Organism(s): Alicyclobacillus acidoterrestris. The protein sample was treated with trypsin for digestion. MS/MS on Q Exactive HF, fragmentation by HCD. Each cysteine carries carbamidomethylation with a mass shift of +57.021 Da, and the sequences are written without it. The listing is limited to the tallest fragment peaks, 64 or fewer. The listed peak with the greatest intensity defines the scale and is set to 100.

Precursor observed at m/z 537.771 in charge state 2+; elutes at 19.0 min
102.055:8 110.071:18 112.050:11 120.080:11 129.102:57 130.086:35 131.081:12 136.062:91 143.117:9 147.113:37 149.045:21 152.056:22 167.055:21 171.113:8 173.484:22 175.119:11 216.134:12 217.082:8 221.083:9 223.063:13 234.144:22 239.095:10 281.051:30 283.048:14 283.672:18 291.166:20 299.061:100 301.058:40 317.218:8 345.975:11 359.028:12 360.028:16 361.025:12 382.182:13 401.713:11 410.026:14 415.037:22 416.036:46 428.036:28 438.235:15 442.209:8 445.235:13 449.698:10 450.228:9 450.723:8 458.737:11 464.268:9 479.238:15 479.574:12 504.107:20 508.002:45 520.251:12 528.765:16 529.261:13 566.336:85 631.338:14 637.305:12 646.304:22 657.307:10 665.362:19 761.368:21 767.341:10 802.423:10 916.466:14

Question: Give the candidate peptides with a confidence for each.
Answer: GTNHNLFGSK (0.99)

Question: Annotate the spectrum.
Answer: 147.113 (y1), 234.144 (y2), 291.166 (y3), 438.235 (y4), 665.362 (y6), 802.423 (y7), 401.713 (y7 2+), 916.466 (y8), 458.737 (y8 2+), 637.305 (b6), 129.102 (y1-H2O), 130.086 (y1-NH3), 216.134 (y2-H2O), 767.341 (b7-NH3), 131.081 (a2), 528.765 (prec-H2O 2+), 529.261 (prec-NH3 2+), 479.238 (internal NHNL), 110.071 (imm. H), 120.080 (imm. F)

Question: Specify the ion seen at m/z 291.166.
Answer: m/z 291.166 is identified as y3, representing the last 3 residues (GSK), charge 1+.